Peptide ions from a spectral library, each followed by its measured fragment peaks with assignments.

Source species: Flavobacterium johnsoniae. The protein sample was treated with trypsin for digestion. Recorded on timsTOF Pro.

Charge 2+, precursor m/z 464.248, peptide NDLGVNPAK
218.152 57 y2
219.067 44
271.138 45 int. GVN
297.187 45
298.138 41
315.202 413 y3
325.146 54 b3-H2O
342.185 51
343.158 49 b3
373.687 46
387.159 61
387.243 52
390.209 65
395.189 45
400.172 49
412.225 81
414.238 47
429.245 138 y4
439.230 50
441.279 80
457.272 51
489.267 44
495.261 41
528.313 80 y5
535.293 44
570.298 88
585.335 999 y6
600.282 75
601.295 51
607.801 51
613.296 75 b6
682.397 93
698.418 158 y7
698.884 52
699.437 133
704.332 51
754.408 71
755.426 51
814.454 44
823.443 115
Reliability: almost certain, 99%